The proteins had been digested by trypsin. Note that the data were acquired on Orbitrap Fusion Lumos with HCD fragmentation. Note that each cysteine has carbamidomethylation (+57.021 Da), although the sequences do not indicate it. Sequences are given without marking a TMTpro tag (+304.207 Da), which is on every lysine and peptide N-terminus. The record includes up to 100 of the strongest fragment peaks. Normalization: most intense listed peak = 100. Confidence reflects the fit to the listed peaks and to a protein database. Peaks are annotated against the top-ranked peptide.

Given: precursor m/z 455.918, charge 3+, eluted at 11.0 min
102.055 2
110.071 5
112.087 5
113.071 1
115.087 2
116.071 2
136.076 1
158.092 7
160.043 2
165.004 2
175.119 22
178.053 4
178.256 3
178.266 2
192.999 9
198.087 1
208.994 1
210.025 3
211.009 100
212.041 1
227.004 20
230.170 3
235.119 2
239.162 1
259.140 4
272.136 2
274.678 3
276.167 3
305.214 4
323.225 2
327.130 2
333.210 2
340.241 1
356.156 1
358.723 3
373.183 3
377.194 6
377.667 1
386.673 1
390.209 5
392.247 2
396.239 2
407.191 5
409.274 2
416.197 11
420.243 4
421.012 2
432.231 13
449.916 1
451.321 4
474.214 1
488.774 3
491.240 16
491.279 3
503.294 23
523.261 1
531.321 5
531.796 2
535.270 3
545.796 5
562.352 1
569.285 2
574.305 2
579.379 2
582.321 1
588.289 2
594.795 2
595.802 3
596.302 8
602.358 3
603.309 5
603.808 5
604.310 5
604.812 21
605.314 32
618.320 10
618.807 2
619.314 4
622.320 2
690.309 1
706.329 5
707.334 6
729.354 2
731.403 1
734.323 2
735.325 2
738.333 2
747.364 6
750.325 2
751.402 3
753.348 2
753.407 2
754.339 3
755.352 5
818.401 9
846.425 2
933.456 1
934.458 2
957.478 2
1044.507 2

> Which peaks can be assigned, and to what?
[(503.294, "y(4)"), (175.119, "y(1)"), (432.231, "b(5)^2"), (618.320, "y(5)"), (818.401, "y(7)"), (158.092, "y(1)-NH3"), (747.364, "y(6)"), (545.796, "b(7)^2"), (390.209, "y(3)"), (531.321, "b(2)-NH3"), (112.087, "R-NH3 immonium"), (259.140, "y(2)-NH3"), (305.214, "whole tag"), (276.167, "y(2)"), (488.774, "b(6)^2"), (373.183, "y(3)-NH3"), (602.358, "b(3)-NH3"), (274.678, "b(2)^2"), (102.055, "E immonium"), (392.247, "b(1)"), (957.478, "y(8)-NH3"), (846.425, "b(5)-NH3"), (729.354, "y(6)-H2O"), (731.403, "b(4)-NH3"), (449.916, "precursor-H2O^3")]

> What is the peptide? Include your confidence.
1. SRAEDLNTR (confident, 99%)